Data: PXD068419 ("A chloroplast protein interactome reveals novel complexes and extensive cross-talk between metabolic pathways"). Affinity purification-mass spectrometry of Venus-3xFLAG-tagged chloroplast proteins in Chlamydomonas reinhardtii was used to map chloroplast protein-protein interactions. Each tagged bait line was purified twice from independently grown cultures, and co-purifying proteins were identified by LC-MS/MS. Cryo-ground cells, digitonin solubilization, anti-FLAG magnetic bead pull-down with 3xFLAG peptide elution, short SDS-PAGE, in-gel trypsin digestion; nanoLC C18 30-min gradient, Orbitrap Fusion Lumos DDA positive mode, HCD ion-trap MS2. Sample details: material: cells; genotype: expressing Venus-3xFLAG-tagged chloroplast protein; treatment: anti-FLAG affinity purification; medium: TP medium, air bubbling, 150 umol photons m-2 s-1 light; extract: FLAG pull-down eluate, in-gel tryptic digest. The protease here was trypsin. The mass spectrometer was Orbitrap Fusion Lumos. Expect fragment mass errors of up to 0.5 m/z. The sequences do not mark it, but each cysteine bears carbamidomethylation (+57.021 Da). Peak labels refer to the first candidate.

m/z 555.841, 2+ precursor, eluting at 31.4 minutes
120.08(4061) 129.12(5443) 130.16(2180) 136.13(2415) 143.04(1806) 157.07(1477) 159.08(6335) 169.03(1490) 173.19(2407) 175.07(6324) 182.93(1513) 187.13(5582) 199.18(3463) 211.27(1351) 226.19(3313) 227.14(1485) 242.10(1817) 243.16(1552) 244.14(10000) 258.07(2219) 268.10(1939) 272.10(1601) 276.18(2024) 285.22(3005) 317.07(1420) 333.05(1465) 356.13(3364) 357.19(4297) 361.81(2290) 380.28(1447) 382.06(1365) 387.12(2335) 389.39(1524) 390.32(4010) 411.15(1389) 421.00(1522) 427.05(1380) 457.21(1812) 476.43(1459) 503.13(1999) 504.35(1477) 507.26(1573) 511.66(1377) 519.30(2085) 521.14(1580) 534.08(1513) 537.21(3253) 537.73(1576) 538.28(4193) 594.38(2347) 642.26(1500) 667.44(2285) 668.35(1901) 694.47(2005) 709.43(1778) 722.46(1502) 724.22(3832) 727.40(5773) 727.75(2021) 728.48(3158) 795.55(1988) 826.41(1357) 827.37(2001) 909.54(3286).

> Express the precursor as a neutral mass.
Using (m/z − 1.00728) × 2, the mass is 1109.667 Da.

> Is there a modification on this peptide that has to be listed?
None to report.

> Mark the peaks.
- y1+ +R, 175.07
- y3+ +TL, 389.39
- y6+ +PLQ, 727.40
- y7+ +V, 826.41
- b2+ +AG, 129.12
- b3+ +R, 285.22
- b6+ +VPL, 594.38
- b7+ +Q, 722.46
- y1-H2O+, 157.07
- y6-H2O+, 709.43
- b3-NH3+, 268.10
- a7+, 694.47

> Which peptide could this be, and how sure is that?
AGRVPLQTLR
Certainty: 0.98

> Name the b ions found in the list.
b2, b3, b6 and b7.